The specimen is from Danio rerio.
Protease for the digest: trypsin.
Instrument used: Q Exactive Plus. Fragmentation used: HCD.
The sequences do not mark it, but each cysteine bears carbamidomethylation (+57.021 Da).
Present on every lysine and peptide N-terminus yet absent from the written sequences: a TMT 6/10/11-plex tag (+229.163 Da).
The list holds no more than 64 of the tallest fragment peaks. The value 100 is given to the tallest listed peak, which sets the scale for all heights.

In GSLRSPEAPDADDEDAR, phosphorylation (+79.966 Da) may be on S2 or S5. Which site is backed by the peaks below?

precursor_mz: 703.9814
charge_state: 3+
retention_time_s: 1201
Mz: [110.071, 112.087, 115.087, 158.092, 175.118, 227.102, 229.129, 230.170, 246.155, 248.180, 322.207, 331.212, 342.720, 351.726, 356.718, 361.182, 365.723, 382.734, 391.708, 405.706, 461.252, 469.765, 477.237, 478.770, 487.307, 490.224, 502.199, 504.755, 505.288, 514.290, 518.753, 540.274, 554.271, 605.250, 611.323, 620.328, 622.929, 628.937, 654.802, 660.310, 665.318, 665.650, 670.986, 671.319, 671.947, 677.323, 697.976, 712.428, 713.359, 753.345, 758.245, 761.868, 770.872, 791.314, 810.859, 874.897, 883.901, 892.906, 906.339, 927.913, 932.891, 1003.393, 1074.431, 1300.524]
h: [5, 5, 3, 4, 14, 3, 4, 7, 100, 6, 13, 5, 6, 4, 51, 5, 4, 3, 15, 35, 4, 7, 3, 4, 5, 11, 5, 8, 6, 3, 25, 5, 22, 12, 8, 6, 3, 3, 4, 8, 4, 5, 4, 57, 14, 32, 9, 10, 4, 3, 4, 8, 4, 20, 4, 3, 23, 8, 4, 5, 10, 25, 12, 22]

The position is S5, as in GSLRS[Phospho]PEAPDADDEDAR. Checked against b4++ at 322.207 and b3 at 487.307: S5 fits, no fit for S2.

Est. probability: 99%
Ions assigned:
112.087 immonium R-NH3
158.092 y1-NH3
175.118 y1
227.102 internal PE
229.129 y2-NH3
230.170 intact tag
246.155 y2
322.207 b4++
356.718 b5-H3PO4++
361.182 y3
405.706 b5++
469.765 b7-H3PO4++
487.307 b3
490.224 y4
502.199 y9++
505.288 b8-H3PO4++
518.753 b7++
554.271 b8++
605.250 y5
611.323 b10-H3PO4++
660.310 b10++
671.319 parent-H3PO4+++
697.976 parent-H2O+++
712.428 b5-H3PO4
753.345 b12++
761.868 b13-H3PO4++
791.314 y7
810.859 b13++
883.901 b15-H3PO4++
906.339 y8
932.891 b15++
1003.393 y9
1074.431 y10
1300.524 y12